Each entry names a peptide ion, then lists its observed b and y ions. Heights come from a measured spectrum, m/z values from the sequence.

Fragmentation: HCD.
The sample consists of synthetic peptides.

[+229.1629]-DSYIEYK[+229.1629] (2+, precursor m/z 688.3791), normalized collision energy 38
345.197 959 b1
376.276 749 y1
432.229 689 b2
539.339 899 y2
595.292 999 b3
668.382 689 y3
708.377 629 b4
781.466 270 y4
837.419 709 b5
944.529 120 y5
1000.482 180 b6
1031.561 240 y6

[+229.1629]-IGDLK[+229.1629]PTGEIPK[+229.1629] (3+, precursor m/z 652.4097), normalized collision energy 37
237.168 20 y2++
343.254 330 b1
376.276 320 y1
400.276 50 b2
473.328 999 y2
485.792 20 y7++
493.326 460 b5++
515.303 629 b3
541.852 30 b6++
586.413 150 y3
592.376 80 b7++
620.887 100 b8++
628.387 100 b4
664.421 130 y8++
685.408 649 b9++
715.455 40 y4
720.963 450 y9++
741.950 260 b10++
772.477 120 y5
778.477 40 y10++
806.987 250 y11++
873.524 60 y6
970.577 480 y7
985.645 70 b5
1369.809 80 b9
1482.893 60 b10

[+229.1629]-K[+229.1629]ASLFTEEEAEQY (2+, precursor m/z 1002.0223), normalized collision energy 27
182.081 50 y1
310.140 150 y2
439.182 30 y3
510.219 20 y4
553.852 50 b6++
587.428 60 b1
618.374 130 b7++
639.262 10 y5
658.465 30 b2
682.895 240 b8++
745.497 30 b3
747.416 669 b9++
768.305 10 y6
782.935 659 b10++
847.456 999 b11++
858.581 60 b4
911.485 729 b12++
1005.650 70 b5
1106.697 40 b6
1235.740 50 b7
1364.783 50 b8
1493.825 60 b9
1564.862 50 b10
1693.905 50 b11

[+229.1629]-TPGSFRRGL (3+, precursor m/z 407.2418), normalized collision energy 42
132.102 30 y1
189.123 20 y2
251.166 20 y4++
324.701 20 y5++
331.218 999 b1
345.224 80 y3
368.217 10 y6++
396.727 10 y7++
438.250 20 b6++
445.254 160 y8++
485.292 230 b3
572.324 60 b4
719.393 40 b5
792.448 10 y7
889.500 20 y8

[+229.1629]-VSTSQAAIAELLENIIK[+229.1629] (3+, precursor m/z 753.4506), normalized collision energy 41
329.239 80 b1
376.276 979 y1
416.271 60 b2
489.360 759 y2
517.318 40 b3
602.444 130 y3
604.350 110 b4
716.487 190 y4
732.409 290 b5
803.446 340 b6
845.529 160 y5
874.483 999 b7
958.613 90 y6
987.567 210 b8
1058.604 70 b9
1187.647 110 b10